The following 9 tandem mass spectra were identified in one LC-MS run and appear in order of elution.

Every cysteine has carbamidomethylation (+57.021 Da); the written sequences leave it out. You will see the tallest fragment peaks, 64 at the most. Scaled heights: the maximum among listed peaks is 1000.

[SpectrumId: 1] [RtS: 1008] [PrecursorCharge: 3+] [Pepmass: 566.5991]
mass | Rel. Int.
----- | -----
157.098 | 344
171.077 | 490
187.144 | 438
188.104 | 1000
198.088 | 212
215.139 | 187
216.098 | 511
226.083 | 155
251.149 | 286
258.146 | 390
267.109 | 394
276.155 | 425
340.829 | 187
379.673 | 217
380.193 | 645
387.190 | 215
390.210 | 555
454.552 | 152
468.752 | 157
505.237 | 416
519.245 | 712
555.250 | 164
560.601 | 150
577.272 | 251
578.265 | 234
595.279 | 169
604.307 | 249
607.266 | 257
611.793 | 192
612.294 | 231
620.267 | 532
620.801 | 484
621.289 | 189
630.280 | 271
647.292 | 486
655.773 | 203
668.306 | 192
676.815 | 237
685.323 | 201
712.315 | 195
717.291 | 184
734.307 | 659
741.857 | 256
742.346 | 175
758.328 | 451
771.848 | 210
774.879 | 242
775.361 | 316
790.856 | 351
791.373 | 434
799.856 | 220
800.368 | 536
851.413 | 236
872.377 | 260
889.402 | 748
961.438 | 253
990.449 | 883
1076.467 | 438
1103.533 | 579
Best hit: VGTLNHDNLNDDTNR (99%)
Calculated monoisotopic mass: 1696.7765 Da
Explained intensity: 26%
Order not shown by the fragments: L4-N5, T13-R15
Annotation: [(734.31, "y6+"), (390.21, "y3+"), (620.27, "y5+"), (1076.47, "y9+"), (505.24, "y4+"), (258.15, "b3+"), (790.86, "y14-H2O++"), (157.10, "b2+"), (607.27, "y10++"), (961.44, "y8+"), (851.41, "b8+"), (799.86, "y14++"), (655.77, "y11-NH3++"), (712.32, "y12-NH3++"), (717.29, "y6-NH3+"), (560.60, "parent-H2O+++")]

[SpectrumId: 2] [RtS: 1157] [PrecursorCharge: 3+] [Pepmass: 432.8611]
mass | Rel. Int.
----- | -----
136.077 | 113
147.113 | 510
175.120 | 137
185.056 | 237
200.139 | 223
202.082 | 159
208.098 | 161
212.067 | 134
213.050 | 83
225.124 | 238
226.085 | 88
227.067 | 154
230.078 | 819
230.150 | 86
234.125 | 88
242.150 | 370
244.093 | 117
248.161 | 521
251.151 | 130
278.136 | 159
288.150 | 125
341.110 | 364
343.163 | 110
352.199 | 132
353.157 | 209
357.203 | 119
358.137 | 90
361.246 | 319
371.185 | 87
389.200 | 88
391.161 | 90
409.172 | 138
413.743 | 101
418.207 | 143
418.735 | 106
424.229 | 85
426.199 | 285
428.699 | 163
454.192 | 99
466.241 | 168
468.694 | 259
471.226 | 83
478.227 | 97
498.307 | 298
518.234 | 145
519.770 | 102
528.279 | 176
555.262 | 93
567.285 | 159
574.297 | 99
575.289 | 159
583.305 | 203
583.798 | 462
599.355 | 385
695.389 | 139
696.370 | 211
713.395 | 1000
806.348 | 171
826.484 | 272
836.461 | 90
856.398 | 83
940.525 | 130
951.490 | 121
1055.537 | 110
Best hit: NFVMDDERDR (90%)
Calculated monoisotopic mass: 1295.5564 Da
Explained intensity: 7%
Order not shown by the fragments: N1-F2, M4-D6, E7-D9
Annotation: [(468.69, "y7++"), (575.29, "y4+"), (518.23, "y8++"), (175.12, "y1+"), (288.15, "y4++"), (234.13, "a2+")]
Another precursor seems to contribute: LQDNINTHLTK (3+), giving y1+ 147.11, b2+ 242.15, y2+ 248.16, y3+ 361.25, b4+ 471.23, y4+ 498.31, y5+ 599.36, y6+ 713.40, y7+ 826.48, y8+ 940.53

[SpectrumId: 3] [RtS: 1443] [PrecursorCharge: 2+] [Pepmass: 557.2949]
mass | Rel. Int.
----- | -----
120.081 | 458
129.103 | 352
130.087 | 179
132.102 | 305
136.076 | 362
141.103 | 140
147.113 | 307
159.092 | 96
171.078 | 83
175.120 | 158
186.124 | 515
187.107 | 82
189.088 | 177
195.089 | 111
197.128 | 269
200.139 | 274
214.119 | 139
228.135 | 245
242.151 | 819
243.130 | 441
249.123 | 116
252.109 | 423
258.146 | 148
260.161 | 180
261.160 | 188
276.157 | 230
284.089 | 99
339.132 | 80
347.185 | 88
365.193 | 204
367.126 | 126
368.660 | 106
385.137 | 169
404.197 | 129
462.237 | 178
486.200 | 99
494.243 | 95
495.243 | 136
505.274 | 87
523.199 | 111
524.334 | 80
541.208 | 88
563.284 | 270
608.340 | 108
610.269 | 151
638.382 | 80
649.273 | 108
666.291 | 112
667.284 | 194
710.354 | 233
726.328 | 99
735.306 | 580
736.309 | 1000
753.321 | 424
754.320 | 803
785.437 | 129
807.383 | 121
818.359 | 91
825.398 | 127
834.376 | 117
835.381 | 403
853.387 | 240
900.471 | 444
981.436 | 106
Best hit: NVDFNHIVR (90%)
Calculated monoisotopic mass: 1112.5727 Da
Explained intensity: 14%
Order not shown by the fragments: N1-V2, H6-V8
Annotation: [(186.12, "a2+"), (120.08, "immonium F"), (900.47, "y7+"), (175.12, "y1+"), (214.12, "b2+"), (785.44, "y6+"), (524.33, "y4+"), (638.38, "y5+")]

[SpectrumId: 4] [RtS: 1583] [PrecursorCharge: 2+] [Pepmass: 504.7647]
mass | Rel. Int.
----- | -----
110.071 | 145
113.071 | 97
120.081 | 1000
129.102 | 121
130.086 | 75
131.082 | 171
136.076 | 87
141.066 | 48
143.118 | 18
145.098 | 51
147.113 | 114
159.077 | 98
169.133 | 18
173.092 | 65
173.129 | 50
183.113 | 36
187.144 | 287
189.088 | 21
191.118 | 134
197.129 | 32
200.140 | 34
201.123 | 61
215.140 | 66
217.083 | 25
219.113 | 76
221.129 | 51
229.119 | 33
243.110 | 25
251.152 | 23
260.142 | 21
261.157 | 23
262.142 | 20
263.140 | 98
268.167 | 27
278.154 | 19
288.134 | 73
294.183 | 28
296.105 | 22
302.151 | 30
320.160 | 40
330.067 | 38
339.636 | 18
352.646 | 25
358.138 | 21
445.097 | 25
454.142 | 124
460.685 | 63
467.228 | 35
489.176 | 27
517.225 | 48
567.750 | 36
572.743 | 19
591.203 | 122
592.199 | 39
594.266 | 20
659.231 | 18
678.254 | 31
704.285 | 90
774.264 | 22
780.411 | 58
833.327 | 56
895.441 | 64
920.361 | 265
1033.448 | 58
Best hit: LDNQMIFK (95%)
Calculated monoisotopic mass: 1007.5110 Da
Explained intensity: 33%
Order not shown by the fragments: N3-I6
Annotation: [(120.08, "immonium F"), (129.10, "y1-H2O+"), (147.11, "y1+"), (130.09, "y1-NH3+"), (895.44, "y7+"), (201.12, "a2+"), (780.41, "y6+"), (229.12, "b2+"), (294.18, "y2+"), (489.18, "internal DNQM"), (358.14, "internal DNQ")]

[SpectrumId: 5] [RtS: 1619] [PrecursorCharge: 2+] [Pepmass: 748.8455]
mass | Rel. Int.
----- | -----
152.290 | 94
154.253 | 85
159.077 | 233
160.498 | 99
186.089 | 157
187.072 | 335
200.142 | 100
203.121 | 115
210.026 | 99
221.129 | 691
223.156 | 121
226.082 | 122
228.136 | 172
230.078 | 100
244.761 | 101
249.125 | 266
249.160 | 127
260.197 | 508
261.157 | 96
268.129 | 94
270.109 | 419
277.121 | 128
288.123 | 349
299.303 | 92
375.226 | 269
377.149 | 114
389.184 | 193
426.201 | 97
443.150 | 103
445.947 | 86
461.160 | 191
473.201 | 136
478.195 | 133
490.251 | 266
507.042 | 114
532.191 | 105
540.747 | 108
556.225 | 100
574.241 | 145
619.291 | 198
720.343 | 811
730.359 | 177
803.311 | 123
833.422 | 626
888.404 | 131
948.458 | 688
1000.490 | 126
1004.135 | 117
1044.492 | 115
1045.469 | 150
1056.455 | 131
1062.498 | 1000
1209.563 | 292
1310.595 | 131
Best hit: ADTFNDLTEDDIK (99%)
Calculated monoisotopic mass: 1495.6678 Da
Explained intensity: 66%
Order not shown by the fragments: A1-D2, I12-K13
Annotation: [(1062.50, "y9+"), (720.34, "y6+"), (221.13, "internal TF-CO"), (948.46, "y8+"), (833.42, "y7+"), (260.20, "y2+"), (270.11, "b3-H2O+"), (288.12, "b3+"), (187.07, "b2+"), (1209.56, "y10+"), (375.23, "y3+"), (249.13, "internal TF"), (490.25, "y4+"), (159.08, "a2+"), (619.29, "y5+"), (1045.47, "y9-NH3+"), (478.20, "internal DTFN"), (1310.60, "y11+"), (1044.49, "y9-H2O+"), (377.15, "internal FND"), (230.08, "internal ND")]

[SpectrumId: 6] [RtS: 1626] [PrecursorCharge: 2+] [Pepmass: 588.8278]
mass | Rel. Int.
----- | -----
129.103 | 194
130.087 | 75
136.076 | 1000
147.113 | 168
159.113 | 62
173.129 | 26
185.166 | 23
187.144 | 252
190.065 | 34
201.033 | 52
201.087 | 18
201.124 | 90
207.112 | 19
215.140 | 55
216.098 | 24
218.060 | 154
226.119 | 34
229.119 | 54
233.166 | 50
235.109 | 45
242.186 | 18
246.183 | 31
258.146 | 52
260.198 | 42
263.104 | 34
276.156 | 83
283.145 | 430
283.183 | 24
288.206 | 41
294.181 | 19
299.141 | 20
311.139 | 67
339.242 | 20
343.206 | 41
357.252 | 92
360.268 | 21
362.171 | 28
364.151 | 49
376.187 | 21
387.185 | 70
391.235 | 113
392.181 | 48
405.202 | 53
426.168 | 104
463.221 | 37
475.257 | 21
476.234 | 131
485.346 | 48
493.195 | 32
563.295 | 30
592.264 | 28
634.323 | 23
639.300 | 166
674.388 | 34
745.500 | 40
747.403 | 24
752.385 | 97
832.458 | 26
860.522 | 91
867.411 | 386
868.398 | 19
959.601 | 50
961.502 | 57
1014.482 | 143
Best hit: GCVDFIKPLK (90%)
Calculated monoisotopic mass: 1175.6373 Da
Explained intensity: 19%
Order not shown by the fragments: G1-C2, F5-I6
Annotation: [(129.10, "y1-H2O+"), (147.11, "y1+"), (218.06, "b2+"), (357.25, "y3+"), (860.52, "y7+"), (130.09, "y1-NH3+"), (959.60, "y8+"), (485.35, "y4+"), (260.20, "y2+"), (745.50, "y6+"), (190.07, "a2+"), (339.24, "y3-H2O+"), (242.19, "y2-H2O+")]
Another precursor seems to contribute: YFDIYAEEK (2+), giving y2+ 276.16, b2+ 311.14, y3+ 405.20, b3+ 426.17, y4+ 476.23, y5+ 639.30, y6+ 752.39, y7+ 867.41, y8+ 1014.48

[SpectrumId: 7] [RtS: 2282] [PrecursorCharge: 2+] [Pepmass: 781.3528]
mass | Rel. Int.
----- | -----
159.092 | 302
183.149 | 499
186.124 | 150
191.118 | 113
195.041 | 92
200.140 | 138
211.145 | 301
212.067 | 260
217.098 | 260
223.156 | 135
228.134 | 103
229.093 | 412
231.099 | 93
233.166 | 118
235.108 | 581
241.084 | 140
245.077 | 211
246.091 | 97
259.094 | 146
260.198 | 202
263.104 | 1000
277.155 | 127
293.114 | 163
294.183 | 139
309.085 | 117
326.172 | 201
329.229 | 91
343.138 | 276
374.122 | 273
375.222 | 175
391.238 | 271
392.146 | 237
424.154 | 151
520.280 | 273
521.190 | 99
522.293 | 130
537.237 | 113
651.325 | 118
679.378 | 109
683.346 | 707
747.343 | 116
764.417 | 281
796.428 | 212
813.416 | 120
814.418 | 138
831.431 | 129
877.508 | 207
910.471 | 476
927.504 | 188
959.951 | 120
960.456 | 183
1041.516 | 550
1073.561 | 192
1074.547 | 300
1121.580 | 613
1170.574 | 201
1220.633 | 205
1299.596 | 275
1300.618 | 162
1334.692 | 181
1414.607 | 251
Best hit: FDEEMNIYEMLK (99%)
Calculated monoisotopic mass: 1560.6840 Da
Explained intensity: 41%
Order not shown by the fragments: L11-K12
Annotation: [(263.10, "b2+"), (683.35, "y5+"), (235.11, "a2+"), (1041.52, "y8+"), (910.47, "y7+"), (1299.60, "y10+"), (520.28, "y4+"), (374.12, "internal DEE"), (391.24, "y3+"), (1414.61, "y11+"), (392.15, "b3+"), (796.43, "y6+"), (260.20, "y2+"), (1170.57, "y9+"), (424.15, "internal YEM"), (537.24, "internal IYEM"), (521.19, "b4+")]
Another precursor seems to contribute: NNNVDEIIEFVEK (2+), giving b2+ 229.09, b3+ 343.14, y3+ 375.22, y4+ 522.29, y6+ 764.42, y7+ 877.51, y9+ 1121.58, y11+ 1334.69

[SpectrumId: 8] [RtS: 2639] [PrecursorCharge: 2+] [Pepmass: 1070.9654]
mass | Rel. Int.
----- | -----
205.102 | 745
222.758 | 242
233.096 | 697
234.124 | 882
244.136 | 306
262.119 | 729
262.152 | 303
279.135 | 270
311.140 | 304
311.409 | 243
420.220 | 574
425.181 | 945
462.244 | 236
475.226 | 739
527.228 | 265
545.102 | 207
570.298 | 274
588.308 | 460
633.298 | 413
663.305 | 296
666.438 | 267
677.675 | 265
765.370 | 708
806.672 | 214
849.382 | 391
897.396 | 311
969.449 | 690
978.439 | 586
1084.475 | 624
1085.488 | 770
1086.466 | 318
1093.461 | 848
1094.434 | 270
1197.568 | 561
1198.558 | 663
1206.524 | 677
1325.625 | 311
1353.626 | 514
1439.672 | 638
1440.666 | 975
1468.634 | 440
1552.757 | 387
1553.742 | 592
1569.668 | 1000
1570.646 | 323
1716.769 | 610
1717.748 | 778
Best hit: NFYFTDFIDEWQDSASR (99%)
Calculated monoisotopic mass: 2139.9174 Da
Explained intensity: 38%
Order not shown by the fragments: N1-F2, Q12-D13, S14-A15, S16-R17
Annotation: [(1569.67, "y13+"), (425.18, "b3+"), (234.12, "a2+"), (1093.46, "y9+"), (262.12, "b2+"), (1206.52, "y10+"), (1716.77, "y14+"), (978.44, "y8+"), (420.22, "y4+"), (1353.63, "y11+"), (1468.63, "y12+"), (849.38, "y7+"), (244.14, "y2-H2O+"), (262.15, "y2+"), (663.31, "y6+")]
Another precursor seems to contribute: TMLELLNQLDGFSTDDTVK (2+), giving b2+ 233.10, b4+ 475.23, b5+ 588.31, y9+ 969.45, y10+ 1084.48, y11+ 1197.57, y12+ 1325.63, y13+ 1439.67, y14+ 1552.76

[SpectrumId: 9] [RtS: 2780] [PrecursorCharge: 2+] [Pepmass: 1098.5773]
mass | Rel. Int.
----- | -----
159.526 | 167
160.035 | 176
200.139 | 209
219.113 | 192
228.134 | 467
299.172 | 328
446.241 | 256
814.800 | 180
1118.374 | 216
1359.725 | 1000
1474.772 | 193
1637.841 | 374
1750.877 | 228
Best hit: NIAFIYDPDNYVIELIQR (90%)
Calculated monoisotopic mass: 2195.1263 Da
Explained intensity: 81%
Order not shown by the fragments: N1-I2, P8-R18
Annotation: [(1359.73, "y11+"), (228.13, "b2+"), (1637.84, "y13+"), (299.17, "b3+"), (446.24, "b4+"), (1750.88, "y14+"), (200.14, "a2+"), (1474.77, "y12+"), (219.11, "internal AF")]

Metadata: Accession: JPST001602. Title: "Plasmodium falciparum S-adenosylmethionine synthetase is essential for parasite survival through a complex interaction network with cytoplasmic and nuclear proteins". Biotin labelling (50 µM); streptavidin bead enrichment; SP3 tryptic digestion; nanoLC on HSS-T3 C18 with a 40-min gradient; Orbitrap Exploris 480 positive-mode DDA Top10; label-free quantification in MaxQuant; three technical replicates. Sample details: organism: Plasmodium falciparum; strain: NF54; extract: streptavidin pull-down of biotinylated proteins; method: nanoLC-MS/MS Orbitrap Exploris 480 DDA positive mode. Protease: trypsin. The fragments were produced by HCD.